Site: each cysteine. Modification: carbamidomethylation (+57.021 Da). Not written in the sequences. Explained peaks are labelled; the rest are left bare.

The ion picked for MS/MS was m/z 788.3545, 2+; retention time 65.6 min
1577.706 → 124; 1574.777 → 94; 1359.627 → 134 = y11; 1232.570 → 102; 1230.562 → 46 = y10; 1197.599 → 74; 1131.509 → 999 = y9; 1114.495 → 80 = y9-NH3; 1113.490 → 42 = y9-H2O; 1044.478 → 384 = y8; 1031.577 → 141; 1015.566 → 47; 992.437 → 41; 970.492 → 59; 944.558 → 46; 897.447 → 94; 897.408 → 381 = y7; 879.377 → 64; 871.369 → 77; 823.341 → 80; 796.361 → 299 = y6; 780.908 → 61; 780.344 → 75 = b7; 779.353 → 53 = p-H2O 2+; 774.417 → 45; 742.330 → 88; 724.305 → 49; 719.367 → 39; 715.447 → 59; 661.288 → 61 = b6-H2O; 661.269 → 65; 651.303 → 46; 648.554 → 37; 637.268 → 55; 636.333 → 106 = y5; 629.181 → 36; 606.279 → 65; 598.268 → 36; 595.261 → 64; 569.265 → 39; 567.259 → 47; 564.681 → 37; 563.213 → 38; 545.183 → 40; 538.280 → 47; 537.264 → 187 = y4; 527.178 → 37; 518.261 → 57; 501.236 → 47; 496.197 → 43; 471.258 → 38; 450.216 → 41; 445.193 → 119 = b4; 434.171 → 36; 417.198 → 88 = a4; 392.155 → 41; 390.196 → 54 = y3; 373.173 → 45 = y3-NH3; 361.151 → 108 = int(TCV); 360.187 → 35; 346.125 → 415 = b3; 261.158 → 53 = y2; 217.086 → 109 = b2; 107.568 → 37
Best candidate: SEEVSFTCVFENK
Estimated confidence: near certain
Mods: only the fixed ones
Elemental formula: C68H102N16O25S
Error: +1.4 ppm
Share of listed intensity explained: 61%
Bond coverage: 10 of 12
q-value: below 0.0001
Measured neutral mass: 1574.694 Da
Order not shown by the fragments: S1-E2, N12-K13

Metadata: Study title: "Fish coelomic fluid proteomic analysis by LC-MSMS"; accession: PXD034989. Proteolytic enzyme: trypsin. The spectra were recorded on timsTOF Pro.